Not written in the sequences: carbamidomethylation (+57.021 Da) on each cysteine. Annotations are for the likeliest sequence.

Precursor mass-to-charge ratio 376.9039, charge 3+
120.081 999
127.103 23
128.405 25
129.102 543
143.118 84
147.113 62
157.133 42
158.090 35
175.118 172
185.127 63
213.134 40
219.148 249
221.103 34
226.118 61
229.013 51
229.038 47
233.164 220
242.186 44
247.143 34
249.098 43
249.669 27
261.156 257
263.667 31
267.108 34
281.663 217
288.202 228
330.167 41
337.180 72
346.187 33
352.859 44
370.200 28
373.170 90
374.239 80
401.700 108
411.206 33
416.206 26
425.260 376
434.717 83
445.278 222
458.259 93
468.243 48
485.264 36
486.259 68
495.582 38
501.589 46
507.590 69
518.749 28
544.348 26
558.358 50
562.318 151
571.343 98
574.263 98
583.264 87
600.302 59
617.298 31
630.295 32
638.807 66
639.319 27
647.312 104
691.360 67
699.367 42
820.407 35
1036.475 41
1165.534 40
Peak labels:
mz,ion
147.113,y_1
261.156,y_2
374.239,y_3
445.278,y_4
558.358,y_5
242.186,b_2
458.259,b_4
571.343,b_5
129.102,y_1-H2O
First choice: LKSEIIALNK
Posterior probability: 0.90
Modified residues: none; Elemental formula: C51H93N13O15; Error: -1.4 ppm; Cleavages seen: 7 of 9; Protein match: Ras-specific guanine nucleotide-releasing factor 2 (RASGRF2, O14827); Organism: Homo sapiens; Measured neutral mass: 1127.690 Da; Order taken from the database: L1-K2, S3-E4
Looks chimeric with: IFVGGIKEDTEEHHLR/5 at m/z 376.80, with y_1 175.118, y_2 288.202, y_3 425.260, y_4 562.318, y_5 691.360, y_6 820.407, y_8 1036.475

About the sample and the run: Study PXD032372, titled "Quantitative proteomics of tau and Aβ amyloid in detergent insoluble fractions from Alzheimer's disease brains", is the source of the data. Species: Homo sapiens. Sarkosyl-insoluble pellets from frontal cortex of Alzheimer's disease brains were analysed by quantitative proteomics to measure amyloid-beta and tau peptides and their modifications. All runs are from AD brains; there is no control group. Sample details: material: frontal cortex; clinical group: Alzheimer's disease. Digestion protease: trypsin. Instrument used: Orbitrap Eclipse. Fragmentation used: HCD.